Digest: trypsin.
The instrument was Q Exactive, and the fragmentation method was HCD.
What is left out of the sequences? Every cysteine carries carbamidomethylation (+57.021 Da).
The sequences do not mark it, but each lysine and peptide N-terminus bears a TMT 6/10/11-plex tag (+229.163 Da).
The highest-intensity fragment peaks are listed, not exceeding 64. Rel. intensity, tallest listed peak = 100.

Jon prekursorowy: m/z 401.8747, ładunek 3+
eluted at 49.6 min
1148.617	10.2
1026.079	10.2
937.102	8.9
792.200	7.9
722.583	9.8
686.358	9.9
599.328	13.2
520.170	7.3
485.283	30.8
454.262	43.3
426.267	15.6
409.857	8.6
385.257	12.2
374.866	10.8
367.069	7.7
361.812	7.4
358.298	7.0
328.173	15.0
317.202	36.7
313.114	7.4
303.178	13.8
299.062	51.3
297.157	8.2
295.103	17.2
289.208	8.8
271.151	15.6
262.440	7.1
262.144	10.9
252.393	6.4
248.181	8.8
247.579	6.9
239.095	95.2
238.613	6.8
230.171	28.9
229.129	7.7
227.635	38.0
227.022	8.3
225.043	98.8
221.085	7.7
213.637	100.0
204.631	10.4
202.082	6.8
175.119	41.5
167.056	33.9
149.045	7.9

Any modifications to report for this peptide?
Yes. Present: oxidation on M5.

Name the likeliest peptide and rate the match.
SHSNM(ox)VQR
Estimated confidence: high

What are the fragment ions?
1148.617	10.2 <unassigned>
1026.079	10.2 <unassigned>
937.102	8.9 <unassigned>
792.200	7.9 <unassigned>
722.583	9.8 <unassigned>
686.358	9.9 <y6-CH4SO>
599.328	13.2 <y5-CH4SO>
520.170	7.3 <unassigned>
485.283	30.8 <y4-CH4SO>
454.262	43.3 <b2>
426.267	15.6 <a2>
409.857	8.6 <unassigned>
385.257	12.2 <unassigned>
374.866	10.8 <unassigned>
367.069	7.7 <unassigned>
361.812	7.4 <unassigned>
358.298	7.0 <unassigned>
328.173	15.0 <b4++>
317.202	36.7 <b1>
313.114	7.4 <unassigned>
303.178	13.8 <y2>
299.062	51.3 <unassigned>
297.157	8.2 <unassigned>
295.103	17.2 <unassigned>
289.208	8.8 <a1>
271.151	15.6 <b3++>
262.440	7.1 <unassigned>
262.144	10.9 <b3-H2O++>
252.393	6.4 <unassigned>
248.181	8.8 <unassigned>
247.579	6.9 <unassigned>
239.095	95.2 <unassigned>
238.613	6.8 <unassigned>
230.171	28.9 <whole tag>
229.129	7.7 <unassigned>
227.635	38.0 <b2++>
227.022	8.3 <unassigned>
225.043	98.8 <unassigned>
221.085	7.7 <unassigned>
213.637	100.0 <unassigned>
204.631	10.4 <unassigned>
202.082	6.8 <unassigned>
175.119	41.5 <y1>
167.056	33.9 <unassigned>
149.045	7.9 <unassigned>

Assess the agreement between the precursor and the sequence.
Since the calculated m/z is 401.8749, the error works out to -0.5 ppm.

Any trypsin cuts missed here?
No, none.

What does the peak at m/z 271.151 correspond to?
For m/z 271.151, the assignment is b3++: the first 3 residues (SHS), charge 2+.

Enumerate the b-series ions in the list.
b1, b2, b3 and b4.